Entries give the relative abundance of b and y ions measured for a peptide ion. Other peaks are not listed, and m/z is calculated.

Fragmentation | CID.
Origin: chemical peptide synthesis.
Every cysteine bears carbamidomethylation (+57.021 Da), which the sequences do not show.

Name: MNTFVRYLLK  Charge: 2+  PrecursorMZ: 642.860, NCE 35
246.0907 11 b2
260.1969 17 y2
347.1384 8 b3
373.2809 5 y3
375.1918 1 b6^2+
396.2605 1 y6^2+
456.7234 2 b7^2+
469.7947 2 y7^2+
494.2068 3 b4
513.2655 5 b8^2+
520.3186 31 y8^2+
536.3442 12 y4
569.8075 12 b9^2+
577.3400 35 y9^2+
593.2752 3 b5
692.4454 25 y5
749.3763 15 b6
791.5138 27 y6
912.4396 15 b7
938.5822 27 y7
1025.5237 75 b8
1039.6299 28 y8
1138.6078 100 b9
1153.6729 6 y9

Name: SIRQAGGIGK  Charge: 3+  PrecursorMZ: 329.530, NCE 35
147.1128 2 y1
159.1128 1 y3^2+
179.1159 1 b3^2+
187.6235 1 y4^2+
201.1234 9 b2
204.1343 4 y2
216.1343 2 y5^2+
243.1452 3 b4^2+
251.6528 4 y6^2+
278.6637 8 b5^2+
307.1745 5 b6^2+
315.6821 2 y7^2+
317.2183 4 y3
357.2245 3 b3
374.2398 11 y4
392.2272 1 b8^2+
393.7327 100 y8^2+
420.7379 4 b9^2+
431.2613 20 y5
450.2747 5 y9^2+
485.2831 3 b4
502.2984 3 y6
556.3202 1 b5
613.3416 1 b6
630.3569 1 y7
670.3631 1 b7

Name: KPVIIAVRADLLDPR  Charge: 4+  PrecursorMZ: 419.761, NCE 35
136.5895 1 y2^2+
163.1153 1 b3^2+
175.1190 1 y1
194.1030 2 y3^2+
219.6574 1 b4^2+
226.1550 1 b2
250.6450 3 y4^2+
272.1717 35 y2
276.1994 3 b5^2+
293.2043 1 b8^3+
307.1870 1 y5^2+
311.7180 4 b6^2+
319.1822 1 y8^3+
325.2234 1 b3
352.2050 1 y9^3+
355.2256 1 b10^3+
361.2522 1 b7^2+
375.8840 5 y10^3+
387.1987 30 y3
392.9203 3 b11^3+
400.2191 1 y7^2+
413.5787 2 y11^3+
430.6150 13 b12^3+
438.3075 12 b4
439.3027 6 b8^2+
451.2734 1 y12^3+
474.8213 1 b9^2+
478.2696 1 y8^2+
484.2962 3 y13^3+
500.2827 4 y4
501.3082 1 b14^3+
516.6471 1 y14^3+
527.8038 9 y9^2+
532.3348 11 b10^2+
551.3915 4 b5
563.3224 27 y10^2+
588.8768 100 b11^2+
613.3668 1 y5
619.8644 3 y11^2+
622.4286 1 b6
645.4188 6 b12^2+
702.9323 1 b13^2+
721.4971 1 b7
728.3937 1 y6
799.4308 1 y7